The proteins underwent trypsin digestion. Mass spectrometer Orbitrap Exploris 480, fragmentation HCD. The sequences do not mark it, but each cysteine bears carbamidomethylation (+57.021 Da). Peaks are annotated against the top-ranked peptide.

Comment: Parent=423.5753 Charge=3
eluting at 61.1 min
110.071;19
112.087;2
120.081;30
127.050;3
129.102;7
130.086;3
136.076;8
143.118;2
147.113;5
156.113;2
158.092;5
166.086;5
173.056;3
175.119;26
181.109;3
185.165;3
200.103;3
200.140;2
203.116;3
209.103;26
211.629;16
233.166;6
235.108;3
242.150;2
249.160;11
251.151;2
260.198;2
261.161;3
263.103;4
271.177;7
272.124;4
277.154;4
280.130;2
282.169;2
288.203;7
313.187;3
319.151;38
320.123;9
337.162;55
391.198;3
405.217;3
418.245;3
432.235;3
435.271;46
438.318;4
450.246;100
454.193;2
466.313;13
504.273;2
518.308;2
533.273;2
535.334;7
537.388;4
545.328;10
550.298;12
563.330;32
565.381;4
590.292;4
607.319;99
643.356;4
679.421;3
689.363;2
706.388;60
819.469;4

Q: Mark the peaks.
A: 175.119 -> y1 | 288.203 -> y2 | 435.271 -> y3 | 550.298 -> y4 | 607.319 -> y5 | 706.388 -> y6 | 819.469 -> y7 | 209.103 -> b2 | 337.162 -> b3 | 450.246 -> b4 | 563.330 -> b5 | 282.169 -> b5(2+) | 158.092 -> y1-NH3 | 271.177 -> y2-NH3 | 418.245 -> y3-NH3 | 533.273 -> y4-NH3 | 590.292 -> y5-NH3 | 689.363 -> y6-NH3 | 319.151 -> b3-H2O | 432.235 -> b4-H2O | 181.109 -> a2 | 535.334 -> a5 | 173.056 -> internal GD | 200.103 -> internal AQ | 233.166 -> internal FL-CO | 235.108 -> internal DF-CO | 242.150 -> internal QI | 261.161 -> internal FL | 263.103 -> internal DF | 272.124 -> internal VGD | 313.187 -> internal AQI | 320.123 -> internal GDF | 110.071 -> immonium H | 112.087 -> immonium R-NH3 | 120.081 -> immonium F

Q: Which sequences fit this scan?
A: HAQILVGDFLR
Certainty: 99%
Alternative assignments: none found